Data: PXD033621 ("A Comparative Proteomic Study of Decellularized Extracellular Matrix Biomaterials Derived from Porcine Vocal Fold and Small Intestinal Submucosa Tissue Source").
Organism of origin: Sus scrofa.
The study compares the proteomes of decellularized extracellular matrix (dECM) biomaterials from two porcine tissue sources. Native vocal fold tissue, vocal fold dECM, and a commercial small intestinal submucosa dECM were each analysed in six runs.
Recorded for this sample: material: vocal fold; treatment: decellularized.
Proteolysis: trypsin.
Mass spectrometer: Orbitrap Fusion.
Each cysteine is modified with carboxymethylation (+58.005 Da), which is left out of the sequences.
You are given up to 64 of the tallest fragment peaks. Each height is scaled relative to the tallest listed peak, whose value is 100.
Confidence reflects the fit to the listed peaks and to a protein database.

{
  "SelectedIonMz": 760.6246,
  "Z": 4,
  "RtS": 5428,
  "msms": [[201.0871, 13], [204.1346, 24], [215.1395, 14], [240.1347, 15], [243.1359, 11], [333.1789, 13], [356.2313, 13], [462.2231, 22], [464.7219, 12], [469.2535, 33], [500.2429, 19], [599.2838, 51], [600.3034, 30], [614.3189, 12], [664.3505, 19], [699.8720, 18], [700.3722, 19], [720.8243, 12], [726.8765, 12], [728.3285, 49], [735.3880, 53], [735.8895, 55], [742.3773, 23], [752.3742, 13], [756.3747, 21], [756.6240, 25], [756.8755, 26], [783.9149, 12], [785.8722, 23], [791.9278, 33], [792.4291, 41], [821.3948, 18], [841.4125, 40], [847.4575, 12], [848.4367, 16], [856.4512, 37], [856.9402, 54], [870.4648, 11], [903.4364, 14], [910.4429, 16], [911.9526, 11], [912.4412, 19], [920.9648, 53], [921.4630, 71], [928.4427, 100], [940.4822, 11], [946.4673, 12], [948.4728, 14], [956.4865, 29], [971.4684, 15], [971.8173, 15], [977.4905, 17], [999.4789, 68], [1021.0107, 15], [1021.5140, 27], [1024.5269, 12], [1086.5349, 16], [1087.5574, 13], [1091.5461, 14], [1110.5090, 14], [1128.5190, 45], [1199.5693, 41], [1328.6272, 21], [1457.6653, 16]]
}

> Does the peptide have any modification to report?
No, none to report.

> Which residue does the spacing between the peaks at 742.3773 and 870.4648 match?
Between the peaks lies a gap of 128.0875, matching lysine (K), for which the residue mass is 128.0950.

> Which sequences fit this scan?
#1 KQVEQEKSEIQAALEEAEASLEHEEGK [firm, 99%]

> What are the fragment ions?
internal-EA 201.09 | y2 204.13 | b2-NH3 240.13 | b4(2+) 243.14 | y3 333.18 | b3 356.23 | y4 462.22 | y8(2+) 464.72 | y9(2+) 500.24 | y5 599.28 | b16(3+) 614.32 | b11(2+) 664.35 | b12(2+) 699.87 | b12(2+) isotope 700.37 | y13-NH3(2+) 720.82 | b13-NH3(2+) 726.88 | y6 728.33 | b13(2+) 735.39 | b13(2+) isotope 735.89 | b6 742.38 | precursor-NH3(4+) 756.37 | precursor-NH3(4+) isotope 756.62 | precursor-NH3(4+) 2nd isotope 756.88 | y14(2+) 785.87 | b14(2+) 791.93 | b14(2+) isotope 792.43 | y15(2+) 821.39 | y7 841.41 | b15-H2O(2+) 847.46 | b15(2+) 856.45 | b7 870.46 | y8-H2O 910.44 | b16-H2O(2+) 911.95 | y17-NH3(2+) 912.44 | b16(2+) 920.96 | b16(2+) isotope 921.46 | y8 928.44 | b8-NH3 940.48 | b17(2+) 956.49 | y18(2+) 977.49 | y9 999.48 | b18(2+) 1021.01 | b18(2+) isotope 1021.51 | b9 1086.53 | b20-NH3(2+) 1091.55 | y10-H2O 1110.51 | y10 1128.52 | y11 1199.57 | y12 1328.63 | y13 1457.67

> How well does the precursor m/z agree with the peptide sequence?
Calculation gives m/z 760.6243, hence an error of +0.4 ppm.

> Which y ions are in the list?
y2, y3, y4, y5, y6, y7, y8, y9, y10, y11, y12, y13, y14, y15 and y18.

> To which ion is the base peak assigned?
The ion y8 gives the peak at m/z 928.4427; it corresponds to the last 8 residues (SLEHEEGK), charge 1+.

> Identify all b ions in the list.
b3, b4, b6, b7, b9, b11, b12, b13, b14, b15, b16, b17 and b18.